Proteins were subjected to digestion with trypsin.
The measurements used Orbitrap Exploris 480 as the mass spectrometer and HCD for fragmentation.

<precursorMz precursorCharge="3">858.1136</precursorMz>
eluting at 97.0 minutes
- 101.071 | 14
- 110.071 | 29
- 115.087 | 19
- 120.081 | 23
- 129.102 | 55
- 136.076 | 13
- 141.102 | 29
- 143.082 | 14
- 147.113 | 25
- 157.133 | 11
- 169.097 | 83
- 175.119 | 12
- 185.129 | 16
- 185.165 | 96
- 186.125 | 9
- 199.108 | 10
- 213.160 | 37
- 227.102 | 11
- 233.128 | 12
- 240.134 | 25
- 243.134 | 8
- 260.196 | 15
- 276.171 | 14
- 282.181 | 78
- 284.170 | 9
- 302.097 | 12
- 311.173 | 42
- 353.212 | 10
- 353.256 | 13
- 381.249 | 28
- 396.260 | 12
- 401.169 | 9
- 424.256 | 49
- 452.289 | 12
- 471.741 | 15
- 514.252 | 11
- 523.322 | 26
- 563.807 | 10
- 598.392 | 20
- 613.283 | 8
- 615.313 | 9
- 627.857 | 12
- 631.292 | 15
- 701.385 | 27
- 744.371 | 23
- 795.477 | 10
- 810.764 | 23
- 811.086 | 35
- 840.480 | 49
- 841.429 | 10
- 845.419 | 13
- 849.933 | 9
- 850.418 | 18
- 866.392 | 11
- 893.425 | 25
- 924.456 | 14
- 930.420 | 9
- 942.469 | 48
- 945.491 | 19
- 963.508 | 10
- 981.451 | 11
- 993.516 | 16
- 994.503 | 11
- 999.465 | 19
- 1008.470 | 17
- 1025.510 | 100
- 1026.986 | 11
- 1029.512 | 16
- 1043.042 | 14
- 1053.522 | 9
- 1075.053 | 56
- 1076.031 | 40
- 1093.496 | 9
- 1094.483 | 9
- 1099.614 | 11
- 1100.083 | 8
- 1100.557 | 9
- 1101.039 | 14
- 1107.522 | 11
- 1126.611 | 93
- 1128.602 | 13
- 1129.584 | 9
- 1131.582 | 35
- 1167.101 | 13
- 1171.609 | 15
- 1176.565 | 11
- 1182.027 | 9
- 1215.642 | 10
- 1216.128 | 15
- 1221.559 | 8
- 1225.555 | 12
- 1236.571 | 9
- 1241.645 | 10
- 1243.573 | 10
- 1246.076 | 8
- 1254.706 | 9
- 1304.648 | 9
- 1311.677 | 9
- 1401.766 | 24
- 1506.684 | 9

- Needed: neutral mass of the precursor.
  Take the m/z, subtract 1.00728, multiply what remains by 3, and you get 2571.319 Da.

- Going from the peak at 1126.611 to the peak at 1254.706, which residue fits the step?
  The gap equals 128.095 and corresponds to lysine (K), which has a residue mass of 128.095.

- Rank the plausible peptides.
  1) AAPALVC(cam)GNAM(ox)VFKPSENTPLGALK, 0.99

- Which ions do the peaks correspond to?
  y1 (147.113) | y2 (260.196) | y6 (598.392) | y11 (1126.611) | y11^2 (563.807) | y12 (1254.706) | y12^2 (627.857) | y13 (1401.766) | y13^2 (701.385) | y18^2 (945.491) | y19^2 (1025.510) | y20^2 (1075.053) | y21^2 (1131.582) | y22^2 (1167.101) | y23^2 (1215.642) | b2 (143.082) | b3 (240.134) | b4 (311.173) | b5 (424.256) | b6 (523.322) | y1-18 (129.102) | y8-18 (795.477) | y20-64^2 (1043.042) | a2 (115.087) | a5 (396.260) | internal PAL (282.181) | internal PALV (381.249) | internal PLGAL (452.289) | imm F (120.081)
Probably mixed in: VLDDAVGIDHGFM(ox)TTIHSYTGDQPTLDTMHK, charge 4, m/z 858.66; its peaks: b2 (213.160) | y2 (284.170) | b5 (514.252) | y6 (744.371) | y7 (845.419) | y8 (942.469) | y13 (1506.684)